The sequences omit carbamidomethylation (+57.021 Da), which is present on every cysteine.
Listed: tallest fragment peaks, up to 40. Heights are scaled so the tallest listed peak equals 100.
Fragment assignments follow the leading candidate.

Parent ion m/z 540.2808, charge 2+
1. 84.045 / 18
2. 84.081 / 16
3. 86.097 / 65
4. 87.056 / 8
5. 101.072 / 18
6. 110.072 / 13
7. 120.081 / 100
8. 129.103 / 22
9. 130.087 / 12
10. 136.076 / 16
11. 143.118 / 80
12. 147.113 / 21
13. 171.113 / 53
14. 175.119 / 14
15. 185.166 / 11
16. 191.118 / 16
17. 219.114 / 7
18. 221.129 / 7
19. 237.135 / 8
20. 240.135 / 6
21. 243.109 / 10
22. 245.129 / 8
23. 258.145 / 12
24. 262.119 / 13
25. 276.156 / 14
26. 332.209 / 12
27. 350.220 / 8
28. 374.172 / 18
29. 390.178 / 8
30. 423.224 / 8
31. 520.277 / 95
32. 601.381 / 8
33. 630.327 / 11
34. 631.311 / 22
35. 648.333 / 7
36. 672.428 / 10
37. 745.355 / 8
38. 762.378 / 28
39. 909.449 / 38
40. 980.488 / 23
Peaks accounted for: {"84.045": "Imm-E-H2O", "84.081": "Imm-K-NH3", "87.056": "Imm-N", "101.072": "Imm-Q", "120.081": "Imm-F", "129.103": "y1-H2O", "130.087": "y1-NH3", "143.118": "a2", "147.113": "y1", "171.113": "b2", "191.118": "internal-AF-CO", "219.114": "internal-AF", "243.109": "internal-NQ", "245.129": "internal-PF", "258.145": "y2-H2O", "262.119": "internal-FN", "276.156": "y2", "374.172": "internal-PFE", "390.178": "internal-FNQ", "423.224": "y3", "520.277": "y4", "630.327": "y5-H2O", "631.311": "y5-NH3", "648.333": "y5", "745.355": "y6-NH3", "762.378": "y6", "909.449": "y7", "980.488": "y8"}
Likeliest peptide: VAFNQPFEK [near certain]
Precursor mass error: +2.1 ppm
Explained intensity: 80%
Residues whose order the peaks leave open: none

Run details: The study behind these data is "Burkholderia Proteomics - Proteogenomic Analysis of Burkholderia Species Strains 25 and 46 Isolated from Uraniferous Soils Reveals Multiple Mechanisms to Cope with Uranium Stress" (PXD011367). Species of origin: Burkholderia sp. H5.7(2011). Two Burkholderia strains isolated from uranium-contaminated soil were grown in microcosms with or without uranyl nitrate to study how they cope with uranium stress. Cell proteomes from treated and untreated cultures at day 1, the time of maximum uranium depletion, were compared by label-free shotgun proteomics alongside genome sequencing. Recorded for this sample: strain: SRS-46; genome: SAMN08567954; material: cells; treatment: untreated (no uranium); dose: 0 µM uranium; time: 1 day; medium: 4 M medium with 0.04% yeast extract. Cleavage enzyme: trypsin. Acquisition instrument: Q Exactive.